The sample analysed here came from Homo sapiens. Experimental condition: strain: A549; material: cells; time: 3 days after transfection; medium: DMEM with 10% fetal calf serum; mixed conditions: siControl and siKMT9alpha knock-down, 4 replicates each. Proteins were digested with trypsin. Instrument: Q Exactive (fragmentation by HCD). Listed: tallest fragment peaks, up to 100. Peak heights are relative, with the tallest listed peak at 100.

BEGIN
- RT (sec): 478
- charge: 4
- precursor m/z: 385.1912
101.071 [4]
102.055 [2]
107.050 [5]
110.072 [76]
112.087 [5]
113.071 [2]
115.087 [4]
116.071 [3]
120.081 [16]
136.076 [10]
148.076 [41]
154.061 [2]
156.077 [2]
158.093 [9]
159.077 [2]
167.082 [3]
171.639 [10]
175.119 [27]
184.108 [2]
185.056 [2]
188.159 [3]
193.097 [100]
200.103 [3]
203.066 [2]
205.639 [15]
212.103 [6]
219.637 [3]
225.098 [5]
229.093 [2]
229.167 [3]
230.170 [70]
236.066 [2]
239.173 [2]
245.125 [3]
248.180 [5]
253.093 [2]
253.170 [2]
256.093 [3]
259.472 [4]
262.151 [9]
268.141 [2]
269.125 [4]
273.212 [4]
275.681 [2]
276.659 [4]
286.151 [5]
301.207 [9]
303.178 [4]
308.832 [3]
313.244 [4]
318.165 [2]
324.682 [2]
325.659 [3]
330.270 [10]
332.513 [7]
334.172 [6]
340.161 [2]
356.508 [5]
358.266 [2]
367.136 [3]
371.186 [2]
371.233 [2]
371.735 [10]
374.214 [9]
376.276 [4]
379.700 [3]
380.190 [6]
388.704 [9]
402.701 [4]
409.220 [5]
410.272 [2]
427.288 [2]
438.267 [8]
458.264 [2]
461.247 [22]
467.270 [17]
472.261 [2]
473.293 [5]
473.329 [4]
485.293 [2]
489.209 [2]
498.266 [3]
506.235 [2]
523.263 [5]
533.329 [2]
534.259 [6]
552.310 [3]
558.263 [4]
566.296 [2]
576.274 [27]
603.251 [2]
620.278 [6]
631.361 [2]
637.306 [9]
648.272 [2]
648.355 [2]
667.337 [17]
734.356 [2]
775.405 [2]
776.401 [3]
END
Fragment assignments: y1 175.119, y2 262.151, y3 409.220, y4 523.263, y5 637.306, y6 734.356, b1 301.207, b2 438.267, b2^2 219.637, b3 552.310, b3^2 276.659, b4 667.337, b4^2 334.172, b5^2 402.701, y1-NH3 158.093, y2-NH3 245.125, y4-NH3 506.235, y5-NH3 620.278, b4-NH3^2 325.659, a1 273.212, a2 410.272, HND internal 367.136, imm. H 110.072, imm. R-NH3 112.087, imm. F 120.081, whole tag 230.170
Possible identities:
- (+229.16)-AHNDHPNNFSR (0.99)
Modified residues: a TMT 6/10/11-plex tag on the N-terminus | Formula: C62[13C]4H97N22[15N]O20 | Monoisotopic mass: 1536.7385 Da | Mass error: -1.8 ppm | Share of listed intensity explained: 40% | Backbone bonds with an ion: 10 of 10 | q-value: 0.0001 | Protein: Zinc finger SWIM domain-containing protein 8 (ZSWIM8, A7E2V4) | Measured neutral mass: 1536.736 Da | Order not fixed by the main ion series: none